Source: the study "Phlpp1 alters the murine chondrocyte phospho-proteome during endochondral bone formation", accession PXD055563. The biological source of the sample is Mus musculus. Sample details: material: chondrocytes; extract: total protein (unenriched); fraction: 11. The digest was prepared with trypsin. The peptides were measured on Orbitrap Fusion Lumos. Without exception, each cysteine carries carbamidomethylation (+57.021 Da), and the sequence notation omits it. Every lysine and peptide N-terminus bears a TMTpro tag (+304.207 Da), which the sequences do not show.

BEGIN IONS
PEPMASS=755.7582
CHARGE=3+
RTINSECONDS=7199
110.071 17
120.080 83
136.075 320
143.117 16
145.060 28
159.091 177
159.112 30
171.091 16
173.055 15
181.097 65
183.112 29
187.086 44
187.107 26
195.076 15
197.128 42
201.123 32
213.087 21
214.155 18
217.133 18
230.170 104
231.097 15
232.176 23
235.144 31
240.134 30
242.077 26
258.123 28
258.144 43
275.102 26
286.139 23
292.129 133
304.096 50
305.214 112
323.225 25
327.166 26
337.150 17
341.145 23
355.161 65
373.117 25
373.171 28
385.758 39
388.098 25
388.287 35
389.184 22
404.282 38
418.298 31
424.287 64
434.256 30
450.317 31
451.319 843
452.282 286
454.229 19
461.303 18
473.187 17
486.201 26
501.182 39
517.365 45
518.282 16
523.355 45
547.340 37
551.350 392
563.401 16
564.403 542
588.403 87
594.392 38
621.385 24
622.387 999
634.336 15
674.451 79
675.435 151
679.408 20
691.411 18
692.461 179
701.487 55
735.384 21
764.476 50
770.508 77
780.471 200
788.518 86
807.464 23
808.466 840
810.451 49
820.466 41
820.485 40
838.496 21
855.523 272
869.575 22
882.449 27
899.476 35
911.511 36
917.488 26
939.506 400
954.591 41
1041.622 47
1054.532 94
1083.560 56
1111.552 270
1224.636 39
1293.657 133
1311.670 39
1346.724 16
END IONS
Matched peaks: 451.319 [y1]; 564.403 [y2]; 692.461 [y3]; 855.523 [y4]; 954.591 [y5]; 1041.622 [y6]; 452.282 [b1]; 551.350 [b2]; 622.387 [b3]; 808.466 [b4]; 939.506 [b5]; 1054.532 [b6]; 1111.552 [b7]; 1224.636 [b8]; 1311.670 [b9]; 674.451 [y3-H2O]; 675.435 [y3-NH3]; 838.496 [y4-NH3]; 1293.657 [b9-H2O]; 424.287 [a1]; 523.355 [a2]; 594.392 [a3]; 780.471 [a4]; 911.511 [a5]; 1083.560 [a7]; 145.060 [internal N[+0.9840]G-CO]; 159.112 [internal SV-CO]; 173.055 [internal N[+0.9840]G]; 183.112 [internal LS-H2O]; 187.107 [internal SV]; 201.123 [internal LS]; 240.134 [internal GLS-H2O]; 258.123 [internal AW]; 258.144 [internal GLS]; 286.139 [internal N[+0.9840]GL]; 292.129 [internal YQ]; 304.096 [internal MN[+0.9840]G]; 373.171 [internal N[+0.9840]GLS]; 120.080 [Imm-F]; 136.075 [Imm-Y]; 159.091 [Imm-W]; 305.214 [tag ion]
Peptide matches:
1. FVAWMN[+0.9840]GLSVYQIK, probability 99%
Modified residues: deamidation on N6
Measured neutral mass: 2264.253 Da
Order taken from the database: none